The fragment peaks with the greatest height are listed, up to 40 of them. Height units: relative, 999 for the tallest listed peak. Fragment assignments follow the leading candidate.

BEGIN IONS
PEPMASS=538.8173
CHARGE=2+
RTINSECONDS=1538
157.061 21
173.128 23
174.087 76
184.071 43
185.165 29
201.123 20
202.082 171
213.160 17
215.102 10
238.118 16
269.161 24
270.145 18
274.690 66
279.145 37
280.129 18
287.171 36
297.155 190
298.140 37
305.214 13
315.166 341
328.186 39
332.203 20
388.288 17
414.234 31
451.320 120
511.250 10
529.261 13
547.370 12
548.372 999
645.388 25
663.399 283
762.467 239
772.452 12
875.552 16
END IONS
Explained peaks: 173.128 (int SI-CO), 174.087 (a_2), 184.071 (b_2-H2O), 185.165 (int IV-CO), 201.123 (int SI), 202.082 (b_2), 213.160 (int IV), 215.102 (int VD), 287.171 (a_3), 297.155 (b_3-H2O), 298.140 (b_3-NH3), 305.214 (intact tag), 315.166 (b_3), 328.186 (int IVD), 414.234 (b_4), 451.320 (y_1), 511.250 (b_5-H2O), 529.261 (b_5), 548.372 (y_2), 645.388 (y_3-H2O), 663.399 (y_3), 762.467 (y_4), 875.552 (y_5)
Top candidate: NSIVDPK(tmtpro)
Estimated confidence: almost certain, 99%
Calculated mass: 1075.6198 Da
Mass error: +0.2 ppm
Matched intensity: 91%
Cleavages seen: 5 of 6
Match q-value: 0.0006
Organism: Mus musculus

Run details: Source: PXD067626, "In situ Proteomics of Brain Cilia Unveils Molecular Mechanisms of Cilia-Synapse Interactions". Derived from Mus musculus. Sample details: extract: streptavidin-enriched biotinylated proteins; fraction: fraction 2. Protease used: trypsin. Tandem mass spectra were obtained by HCD.